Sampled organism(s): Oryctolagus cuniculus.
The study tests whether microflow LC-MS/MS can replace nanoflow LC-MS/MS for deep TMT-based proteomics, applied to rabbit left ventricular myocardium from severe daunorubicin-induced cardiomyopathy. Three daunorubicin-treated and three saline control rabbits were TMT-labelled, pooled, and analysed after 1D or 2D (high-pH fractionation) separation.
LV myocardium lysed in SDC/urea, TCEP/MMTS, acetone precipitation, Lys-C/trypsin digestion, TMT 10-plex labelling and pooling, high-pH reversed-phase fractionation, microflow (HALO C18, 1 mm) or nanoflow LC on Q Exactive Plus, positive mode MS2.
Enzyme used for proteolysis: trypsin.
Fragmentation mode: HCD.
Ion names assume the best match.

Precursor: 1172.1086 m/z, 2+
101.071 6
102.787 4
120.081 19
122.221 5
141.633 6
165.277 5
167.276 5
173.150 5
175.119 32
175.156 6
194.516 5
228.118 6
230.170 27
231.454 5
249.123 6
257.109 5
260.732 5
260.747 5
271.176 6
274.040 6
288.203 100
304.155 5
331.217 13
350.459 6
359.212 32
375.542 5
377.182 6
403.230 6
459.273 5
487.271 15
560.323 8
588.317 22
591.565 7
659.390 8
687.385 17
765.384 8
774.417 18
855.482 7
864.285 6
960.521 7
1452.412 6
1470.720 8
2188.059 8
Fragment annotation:
175.119 → y1 +R
288.203 → y2 +L
403.230 → y3 +D
765.384 → y6 +NTF
1470.720 → y12
359.212 → b1 +(tmt)-E
487.271 → b2 +Q
588.317 → b3 +T
687.385 → b4 +V
774.417 → b5 +S
960.521 → b7 +VS
271.176 → y2-NH3
855.482 → b6-H2O
331.217 → a1
459.273 → a2
560.323 → a3
659.390 → a4
249.123 → internal TF
377.182 → internal TFQ
101.071 → immonium Q
120.081 → immonium F
230.170 → whole tag
Matches:
#1 (tmt)-EQTVSVSETFQINTFDLR (prob. 0.99)
Modified residues: a TMT 6/10/11-plex tag on the N-terminus; Chemical formula: C100[13C]4H164N25[15N]O35; Precursor mass error: +3.0 ppm; Matched intensity: 76%; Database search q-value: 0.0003; Protein's organism: Oryctolagus cuniculus; Order not shown by the fragments: E8-I12, N13-F15